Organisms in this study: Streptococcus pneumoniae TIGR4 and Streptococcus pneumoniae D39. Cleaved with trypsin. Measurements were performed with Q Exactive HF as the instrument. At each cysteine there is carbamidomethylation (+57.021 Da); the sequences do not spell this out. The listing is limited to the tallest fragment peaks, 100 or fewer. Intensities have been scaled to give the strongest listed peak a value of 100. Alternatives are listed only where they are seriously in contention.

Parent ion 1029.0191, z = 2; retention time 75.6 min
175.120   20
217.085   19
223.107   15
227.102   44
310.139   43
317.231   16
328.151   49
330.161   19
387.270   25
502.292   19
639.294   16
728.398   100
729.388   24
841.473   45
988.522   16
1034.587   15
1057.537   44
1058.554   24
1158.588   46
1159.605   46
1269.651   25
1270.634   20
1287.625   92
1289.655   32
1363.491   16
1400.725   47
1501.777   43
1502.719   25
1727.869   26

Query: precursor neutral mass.
2056.024 Da, found by subtracting 1.00728 from the m/z and multiplying the difference by 2.

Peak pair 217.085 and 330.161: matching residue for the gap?
The spacing comes out at 113.076. That corresponds to leucine or isoleucine (L/I), residue mass 113.084.

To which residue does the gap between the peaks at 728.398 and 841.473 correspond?
Between the peaks lies a gap of 113.075, matching leucine or isoleucine (L/I), for which the residue mass is 113.084.

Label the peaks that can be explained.
175.12 = y(1); 387.27 = y(3); 502.29 = y(4); 728.40 = y(6); 841.47 = y(7); 1057.54 = y(9); 1158.59 = y(10); 1287.63 = y(11); 1400.73 = y(12); 1501.78 = y(13); 1727.87 = y(15); 217.09 = b(2); 330.16 = b(3); 1269.65 = y(11)-H2O; 1270.63 = y(11)-NH3; 639.29 = b(6)-H2O; 227.10 = int. PE; 310.14 = int. PET-H2O; 328.15 = int. PET

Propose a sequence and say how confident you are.
TDLPETIETSELPEDVIR
Chance of being right: 99%

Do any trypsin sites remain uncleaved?
Zero missed sites.

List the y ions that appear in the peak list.
y1, y3, y4, y6, y7, y9, y10, y11, y12, y13 and y15.

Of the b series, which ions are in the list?
b2 and b3.